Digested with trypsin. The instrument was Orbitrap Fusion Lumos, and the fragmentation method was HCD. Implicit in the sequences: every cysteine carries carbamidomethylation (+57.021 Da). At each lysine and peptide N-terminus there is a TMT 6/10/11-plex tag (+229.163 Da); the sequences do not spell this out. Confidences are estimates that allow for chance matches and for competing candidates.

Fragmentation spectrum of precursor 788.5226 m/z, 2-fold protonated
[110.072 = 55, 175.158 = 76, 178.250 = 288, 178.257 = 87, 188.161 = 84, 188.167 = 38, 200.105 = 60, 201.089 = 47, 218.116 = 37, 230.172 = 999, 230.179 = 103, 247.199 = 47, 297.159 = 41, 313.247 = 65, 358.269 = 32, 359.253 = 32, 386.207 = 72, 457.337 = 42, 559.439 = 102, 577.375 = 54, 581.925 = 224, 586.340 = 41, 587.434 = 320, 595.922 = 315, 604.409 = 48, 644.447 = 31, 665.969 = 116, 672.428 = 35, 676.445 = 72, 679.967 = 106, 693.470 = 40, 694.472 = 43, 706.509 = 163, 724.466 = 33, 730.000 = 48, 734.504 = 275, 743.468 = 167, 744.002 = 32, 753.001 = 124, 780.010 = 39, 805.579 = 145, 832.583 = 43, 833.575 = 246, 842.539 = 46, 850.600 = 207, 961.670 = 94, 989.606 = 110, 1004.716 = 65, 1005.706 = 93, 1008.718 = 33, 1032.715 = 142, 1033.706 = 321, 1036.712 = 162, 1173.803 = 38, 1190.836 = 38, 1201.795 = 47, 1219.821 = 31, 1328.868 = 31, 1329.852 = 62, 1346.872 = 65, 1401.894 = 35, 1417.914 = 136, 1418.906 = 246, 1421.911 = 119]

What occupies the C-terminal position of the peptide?
The residue is alanine (A).

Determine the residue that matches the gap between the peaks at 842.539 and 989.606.
Taking the difference yields 147.067, in agreement with phenylalanine (F), residue mass 147.068.

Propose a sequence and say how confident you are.
KFVKPAQA 99%

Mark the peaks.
{"y2-H2O": 200.105, "y2-NH3": 201.089, "y2": 218.116, "intact tag": 230.172, "internal PAQ": 297.159, "y4": 386.207, "a1": 559.439, "b1": 587.434, "b4++": 595.922, "internal FVK": 604.409, "b5++": 644.447, "b6++": 679.967, "a2": 706.509, "b2": 734.504, "y5": 743.468, "b7++": 744.002, "precursor-NH3++": 780.010, "a3": 805.579, "b3": 833.575, "y6": 842.539, "y7": 989.606, "b4-NH3": 1173.803, "b4": 1190.836}